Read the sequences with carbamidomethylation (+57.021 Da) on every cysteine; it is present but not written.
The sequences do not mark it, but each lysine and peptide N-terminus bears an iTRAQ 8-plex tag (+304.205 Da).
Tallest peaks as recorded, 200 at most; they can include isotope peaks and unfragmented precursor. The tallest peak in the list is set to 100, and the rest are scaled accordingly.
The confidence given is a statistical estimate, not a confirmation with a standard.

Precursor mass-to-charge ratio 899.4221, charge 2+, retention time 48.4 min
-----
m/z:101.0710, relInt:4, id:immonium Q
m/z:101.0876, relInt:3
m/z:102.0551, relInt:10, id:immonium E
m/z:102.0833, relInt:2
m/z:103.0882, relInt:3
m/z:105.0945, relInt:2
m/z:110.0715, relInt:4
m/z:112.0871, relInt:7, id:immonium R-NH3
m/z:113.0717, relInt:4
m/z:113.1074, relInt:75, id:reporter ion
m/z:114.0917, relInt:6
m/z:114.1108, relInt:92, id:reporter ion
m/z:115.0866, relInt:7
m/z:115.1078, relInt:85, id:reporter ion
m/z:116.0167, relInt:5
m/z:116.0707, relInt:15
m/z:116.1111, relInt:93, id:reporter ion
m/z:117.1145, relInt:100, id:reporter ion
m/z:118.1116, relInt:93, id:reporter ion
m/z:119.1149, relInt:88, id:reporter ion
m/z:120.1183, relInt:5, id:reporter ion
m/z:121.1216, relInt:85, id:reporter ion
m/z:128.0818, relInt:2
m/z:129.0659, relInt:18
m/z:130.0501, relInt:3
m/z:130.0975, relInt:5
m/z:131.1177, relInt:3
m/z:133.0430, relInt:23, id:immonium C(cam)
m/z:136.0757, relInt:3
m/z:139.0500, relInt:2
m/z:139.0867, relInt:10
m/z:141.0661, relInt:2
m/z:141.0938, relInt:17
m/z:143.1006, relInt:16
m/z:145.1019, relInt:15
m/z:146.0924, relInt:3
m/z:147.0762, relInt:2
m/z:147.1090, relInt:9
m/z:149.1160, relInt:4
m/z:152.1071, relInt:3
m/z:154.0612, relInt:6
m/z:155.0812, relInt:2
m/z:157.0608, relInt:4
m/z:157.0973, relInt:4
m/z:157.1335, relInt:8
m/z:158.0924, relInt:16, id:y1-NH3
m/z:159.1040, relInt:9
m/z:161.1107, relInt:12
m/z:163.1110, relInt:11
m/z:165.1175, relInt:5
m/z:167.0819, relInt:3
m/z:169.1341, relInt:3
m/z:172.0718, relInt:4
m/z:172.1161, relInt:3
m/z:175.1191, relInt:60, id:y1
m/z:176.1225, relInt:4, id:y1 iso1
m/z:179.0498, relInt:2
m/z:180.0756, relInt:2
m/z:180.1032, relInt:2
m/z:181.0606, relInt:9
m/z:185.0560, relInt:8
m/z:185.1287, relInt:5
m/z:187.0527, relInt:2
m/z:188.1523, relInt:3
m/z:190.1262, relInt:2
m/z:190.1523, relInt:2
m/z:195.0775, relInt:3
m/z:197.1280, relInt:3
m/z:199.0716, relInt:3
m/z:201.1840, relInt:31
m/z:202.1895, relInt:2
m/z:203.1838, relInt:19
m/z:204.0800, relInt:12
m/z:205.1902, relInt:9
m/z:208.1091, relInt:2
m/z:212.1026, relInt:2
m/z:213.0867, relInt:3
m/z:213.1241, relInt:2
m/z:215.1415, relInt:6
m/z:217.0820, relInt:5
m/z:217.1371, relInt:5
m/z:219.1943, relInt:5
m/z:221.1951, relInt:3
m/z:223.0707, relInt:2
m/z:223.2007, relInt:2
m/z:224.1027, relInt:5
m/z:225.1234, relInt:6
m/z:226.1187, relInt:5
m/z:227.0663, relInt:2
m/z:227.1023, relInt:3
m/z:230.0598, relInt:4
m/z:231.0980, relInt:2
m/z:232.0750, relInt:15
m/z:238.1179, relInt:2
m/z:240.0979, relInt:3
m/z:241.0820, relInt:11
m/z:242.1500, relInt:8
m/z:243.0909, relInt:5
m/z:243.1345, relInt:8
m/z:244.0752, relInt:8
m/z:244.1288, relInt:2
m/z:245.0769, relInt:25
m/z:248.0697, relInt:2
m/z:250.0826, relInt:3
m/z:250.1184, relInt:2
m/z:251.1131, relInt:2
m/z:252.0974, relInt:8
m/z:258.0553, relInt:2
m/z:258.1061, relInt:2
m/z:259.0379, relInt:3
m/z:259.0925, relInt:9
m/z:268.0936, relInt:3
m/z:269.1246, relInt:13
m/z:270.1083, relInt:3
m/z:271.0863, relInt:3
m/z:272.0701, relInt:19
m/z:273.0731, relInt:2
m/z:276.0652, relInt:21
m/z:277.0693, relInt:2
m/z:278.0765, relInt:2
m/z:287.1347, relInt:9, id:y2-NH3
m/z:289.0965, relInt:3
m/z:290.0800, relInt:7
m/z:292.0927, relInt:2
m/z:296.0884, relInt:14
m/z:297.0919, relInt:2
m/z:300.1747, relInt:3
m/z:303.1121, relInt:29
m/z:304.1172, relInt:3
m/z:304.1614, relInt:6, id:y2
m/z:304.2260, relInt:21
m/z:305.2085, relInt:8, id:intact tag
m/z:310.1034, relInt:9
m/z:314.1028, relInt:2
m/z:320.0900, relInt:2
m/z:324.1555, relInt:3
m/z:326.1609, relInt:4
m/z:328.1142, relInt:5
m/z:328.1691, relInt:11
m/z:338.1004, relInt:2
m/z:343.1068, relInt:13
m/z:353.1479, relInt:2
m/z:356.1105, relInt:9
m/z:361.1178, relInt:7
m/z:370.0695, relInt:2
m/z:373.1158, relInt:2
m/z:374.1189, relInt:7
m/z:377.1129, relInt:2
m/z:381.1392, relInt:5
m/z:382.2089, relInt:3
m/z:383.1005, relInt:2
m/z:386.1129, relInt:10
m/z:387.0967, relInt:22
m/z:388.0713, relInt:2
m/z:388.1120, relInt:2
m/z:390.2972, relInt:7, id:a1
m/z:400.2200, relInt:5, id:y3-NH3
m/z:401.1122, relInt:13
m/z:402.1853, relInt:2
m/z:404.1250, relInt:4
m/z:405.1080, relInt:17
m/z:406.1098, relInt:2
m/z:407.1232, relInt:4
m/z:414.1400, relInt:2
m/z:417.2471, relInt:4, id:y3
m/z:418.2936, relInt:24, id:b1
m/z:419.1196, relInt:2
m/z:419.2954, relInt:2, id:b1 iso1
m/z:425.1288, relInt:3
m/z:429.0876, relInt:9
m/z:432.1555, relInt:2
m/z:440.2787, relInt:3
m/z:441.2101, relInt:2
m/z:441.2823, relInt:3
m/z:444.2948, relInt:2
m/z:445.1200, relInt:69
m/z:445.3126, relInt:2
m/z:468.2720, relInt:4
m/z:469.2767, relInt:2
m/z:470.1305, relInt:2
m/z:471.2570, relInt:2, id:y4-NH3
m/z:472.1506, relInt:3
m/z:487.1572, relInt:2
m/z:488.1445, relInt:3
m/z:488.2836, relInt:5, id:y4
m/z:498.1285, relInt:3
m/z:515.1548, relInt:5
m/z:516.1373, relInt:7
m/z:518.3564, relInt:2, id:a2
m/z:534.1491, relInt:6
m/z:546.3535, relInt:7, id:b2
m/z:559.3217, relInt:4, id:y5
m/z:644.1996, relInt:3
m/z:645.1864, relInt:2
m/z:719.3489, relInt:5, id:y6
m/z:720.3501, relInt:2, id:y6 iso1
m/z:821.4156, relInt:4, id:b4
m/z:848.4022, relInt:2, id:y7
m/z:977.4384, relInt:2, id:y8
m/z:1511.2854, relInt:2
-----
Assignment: LQCDEECAALER - confident, 99%
Mods: only the fixed ones
Source protein: Nuclear transcription factor, X-box binding 1 (Nfx1, A0ABK0M1C8)
Residues whose order the peaks leave open: C3-D4

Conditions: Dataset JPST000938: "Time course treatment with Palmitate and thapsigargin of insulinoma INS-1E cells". Species of origin: Rattus rattus. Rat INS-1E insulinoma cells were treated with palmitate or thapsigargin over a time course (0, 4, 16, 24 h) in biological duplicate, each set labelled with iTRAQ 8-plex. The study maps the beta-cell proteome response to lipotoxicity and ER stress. Digestion protease: trypsin. Tandem mass spectra were obtained on LTQ Orbitrap Velos by means of HCD fragmentation.